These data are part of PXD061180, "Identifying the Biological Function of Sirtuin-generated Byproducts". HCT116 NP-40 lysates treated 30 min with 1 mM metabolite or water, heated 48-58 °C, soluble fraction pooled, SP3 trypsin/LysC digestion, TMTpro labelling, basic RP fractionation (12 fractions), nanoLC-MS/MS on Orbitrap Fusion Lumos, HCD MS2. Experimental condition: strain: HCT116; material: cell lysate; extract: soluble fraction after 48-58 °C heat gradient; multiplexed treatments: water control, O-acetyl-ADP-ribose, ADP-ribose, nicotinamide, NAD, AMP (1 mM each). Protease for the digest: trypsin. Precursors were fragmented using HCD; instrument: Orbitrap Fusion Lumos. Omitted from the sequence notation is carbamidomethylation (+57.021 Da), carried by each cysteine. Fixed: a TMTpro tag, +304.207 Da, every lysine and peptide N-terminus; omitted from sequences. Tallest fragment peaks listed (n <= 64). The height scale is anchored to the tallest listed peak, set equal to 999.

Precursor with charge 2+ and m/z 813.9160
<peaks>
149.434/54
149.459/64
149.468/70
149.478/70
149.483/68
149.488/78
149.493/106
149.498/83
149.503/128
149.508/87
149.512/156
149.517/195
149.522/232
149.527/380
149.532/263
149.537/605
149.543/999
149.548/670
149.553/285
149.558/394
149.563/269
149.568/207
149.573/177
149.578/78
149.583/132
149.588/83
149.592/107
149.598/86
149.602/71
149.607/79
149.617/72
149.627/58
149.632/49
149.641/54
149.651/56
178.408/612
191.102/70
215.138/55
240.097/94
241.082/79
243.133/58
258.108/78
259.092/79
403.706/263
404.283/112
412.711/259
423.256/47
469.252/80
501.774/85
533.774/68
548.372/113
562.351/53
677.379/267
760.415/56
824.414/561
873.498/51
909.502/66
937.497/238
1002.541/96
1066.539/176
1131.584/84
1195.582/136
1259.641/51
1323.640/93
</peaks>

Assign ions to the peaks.
- y2, 191.102
- b1, 404.283
- b3, 562.351
- b4, 677.379
- b5, 824.414
- b6, 937.497
- b7, 1066.539
- b8, 1195.582
- b9, 1323.640
- b5-CH4SO, 760.415
- b6-CH4SO, 873.498
- b7-CH4SO, 1002.541
- b8-CH4SO, 1131.584
- b9-CH4SO, 1259.641
- a6, 909.502

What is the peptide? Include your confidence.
{"VGTDM(ox)LEEQITA": 0.99}

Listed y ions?
y2.

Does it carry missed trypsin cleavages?
Zero.

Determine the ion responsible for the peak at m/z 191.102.
m/z 191.102 is y2: the last 2 residues (TA), charge 1+.

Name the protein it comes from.
Elongation factor 1-beta (EEF1B2, P24534), residues 198 to 209.